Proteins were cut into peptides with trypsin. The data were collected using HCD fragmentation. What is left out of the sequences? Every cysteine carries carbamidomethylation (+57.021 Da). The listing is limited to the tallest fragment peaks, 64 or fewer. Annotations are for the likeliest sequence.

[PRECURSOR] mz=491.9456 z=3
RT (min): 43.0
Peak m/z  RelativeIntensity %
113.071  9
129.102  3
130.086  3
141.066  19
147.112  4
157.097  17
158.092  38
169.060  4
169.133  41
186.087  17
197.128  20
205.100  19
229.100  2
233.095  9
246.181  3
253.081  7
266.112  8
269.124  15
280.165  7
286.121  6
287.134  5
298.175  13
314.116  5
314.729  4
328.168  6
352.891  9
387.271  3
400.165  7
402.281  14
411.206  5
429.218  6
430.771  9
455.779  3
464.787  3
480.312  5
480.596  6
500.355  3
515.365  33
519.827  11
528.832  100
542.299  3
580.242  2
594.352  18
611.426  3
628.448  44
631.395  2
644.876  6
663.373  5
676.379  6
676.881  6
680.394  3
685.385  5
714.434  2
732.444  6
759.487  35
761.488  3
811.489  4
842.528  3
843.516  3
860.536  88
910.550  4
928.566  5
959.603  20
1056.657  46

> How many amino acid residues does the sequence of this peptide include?
A total of 13 residues.

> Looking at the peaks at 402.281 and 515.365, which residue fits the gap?
The residue matching the gap of 113.084 is leucine or isoleucine (L/I), residue mass 113.084.

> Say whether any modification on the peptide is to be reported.
Modifications to report: none.

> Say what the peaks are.
147.11 (y_1 +K), 246.18 (y_2 +V), 402.28 (y_3 +R), 515.37 (y_4 +I), 628.45 (y_5 +L), 314.73 (y_5++), 759.49 (y_6 +M), 860.54 (y_7 +T), 430.77 (y_7++), 959.60 (y_8 +V), 1056.66 (y_9 +P), 528.83 (y_9++), 594.35 (y_10++ +M), 644.88 (y_11++ +T), 680.39 (y_12++ +A), 186.09 (b_2 +NA), 287.13 (b_3 +T), 129.10 (y_1-H2O), 130.09 (y_1-NH3), 611.43 (y_5-NH3), 842.53 (y_7-H2O), 843.52 (y_7-NH3), 519.83 (y_9-H2O++), 169.06 (b_2-NH3), 269.12 (b_3-H2O), 400.17 (b_4-H2O), 158.09 (a_2), 169.13 (int(PV-CO)), 197.13 (int(PV)), 205.10 (int(TM-CO)), 229.10 (int(MP)), 233.10 (int(TM)), 280.17 (int(PVT-H2O)), 298.18 (int(PVT)), 328.17 (int(MPV)), 429.22 (int(TMPV)), 542.30 (int(PVTML))

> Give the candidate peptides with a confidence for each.
NATMPVTMLIRVK 0.99

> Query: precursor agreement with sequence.
Since the calculated m/z is 491.9475, the error works out to -3.9 ppm.

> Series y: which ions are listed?
y1, y2, y3, y4, y5, y6, y7, y8, y9, y10, y11 and y12.

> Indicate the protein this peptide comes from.
Nuclear pore complex protein Nup50 (NUP50, Q9UKX7), residues 438 to 450.